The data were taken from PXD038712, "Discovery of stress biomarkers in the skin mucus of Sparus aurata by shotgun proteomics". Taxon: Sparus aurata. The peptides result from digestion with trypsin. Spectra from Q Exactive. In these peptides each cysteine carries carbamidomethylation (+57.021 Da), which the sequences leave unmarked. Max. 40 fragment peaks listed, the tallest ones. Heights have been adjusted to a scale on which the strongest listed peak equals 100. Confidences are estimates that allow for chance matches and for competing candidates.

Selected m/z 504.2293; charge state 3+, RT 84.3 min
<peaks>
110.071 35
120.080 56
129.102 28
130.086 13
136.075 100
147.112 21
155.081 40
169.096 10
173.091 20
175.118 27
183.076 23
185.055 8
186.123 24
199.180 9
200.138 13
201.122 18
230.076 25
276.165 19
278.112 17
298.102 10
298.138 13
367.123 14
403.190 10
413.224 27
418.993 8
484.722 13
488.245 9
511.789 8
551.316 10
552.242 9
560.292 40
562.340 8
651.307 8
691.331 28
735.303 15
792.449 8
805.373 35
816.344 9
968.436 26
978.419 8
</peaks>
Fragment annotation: y1 +R (175.12); y2 +T (276.17); y3 +H (413.22); y4 +F (560.29); y5 +M (691.33); y6 +N (805.37); y6(2+) (403.19); y7 +Y (968.44); y7(2+) (484.72); b2-H2O (183.08); b3-H2O (298.10); a2 (173.09); internal-DN (230.08); internal-YN (278.11); imm(H) (110.07); imm(F) (120.08); imm(Y) (136.08)
Matches:
1. EADNIYNMFHTR | secure, 99%
Calculated mass: 1509.6671 Da; Precursor error: -0.7 ppm; Bonds covered: 7 of 11; Residues the ladder does not order: E1-I5